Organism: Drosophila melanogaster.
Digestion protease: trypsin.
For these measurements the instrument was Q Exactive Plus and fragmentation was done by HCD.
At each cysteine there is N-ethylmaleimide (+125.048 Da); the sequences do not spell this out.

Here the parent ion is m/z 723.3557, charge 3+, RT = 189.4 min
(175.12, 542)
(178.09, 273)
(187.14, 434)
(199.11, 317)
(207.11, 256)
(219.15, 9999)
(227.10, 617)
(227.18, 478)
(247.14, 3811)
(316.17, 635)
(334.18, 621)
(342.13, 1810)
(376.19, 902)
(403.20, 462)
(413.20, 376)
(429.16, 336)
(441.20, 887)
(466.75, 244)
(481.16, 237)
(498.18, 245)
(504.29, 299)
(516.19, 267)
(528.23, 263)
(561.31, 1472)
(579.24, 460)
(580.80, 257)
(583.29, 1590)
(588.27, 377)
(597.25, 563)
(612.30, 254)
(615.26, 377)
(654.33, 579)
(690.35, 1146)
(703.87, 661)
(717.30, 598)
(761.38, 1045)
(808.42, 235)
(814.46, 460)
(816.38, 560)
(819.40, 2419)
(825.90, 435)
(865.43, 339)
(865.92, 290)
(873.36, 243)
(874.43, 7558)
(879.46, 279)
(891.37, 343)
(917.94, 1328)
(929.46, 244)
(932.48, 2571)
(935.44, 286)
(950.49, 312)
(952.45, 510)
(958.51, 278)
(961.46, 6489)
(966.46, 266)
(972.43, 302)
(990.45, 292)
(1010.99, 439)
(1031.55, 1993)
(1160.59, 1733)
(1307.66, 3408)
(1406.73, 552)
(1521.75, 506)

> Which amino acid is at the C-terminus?
The residue is arginine (R).

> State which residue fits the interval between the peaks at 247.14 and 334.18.
Peak-to-peak difference 87.04; matches serine (S), residue mass 87.03.

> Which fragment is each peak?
{"y1": 175.12, "PE-CO internal": 199.11, "a2": 219.15, "PE internal": 227.10, "b2": 247.14, "b3-H2O": 316.17, "b3": 334.18, "PED internal": 342.13, "y3": 376.19, "b4-H2O": 403.20, "SPED internal": 429.16, "PEDV internal": 441.20, "y8^2": 466.75, "y4": 504.29, "y5": 561.31, "y10^2": 580.80, "PEDVF internal": 588.27, "y16^3": 612.30, "y11^2": 654.33, "y6": 690.35, "y12^2": 703.87, "y13^2": 761.38, "y7": 819.40, "y14^2": 825.90, "y15-H2O^2": 865.43, "y15-NH3^2": 865.92, "y15^2": 874.43, "y16^2": 917.94, "y8": 932.48, "y17-H2O^2": 952.45, "y17^2": 961.46, "y18^2": 1010.99, "y9": 1031.55, "y10": 1160.59, "y11": 1307.66, "y12": 1406.73, "y13": 1521.75}

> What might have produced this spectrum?
FVSSPEDVFEVIEEGKSNR
Reliability: confident, 99%
Next best: none found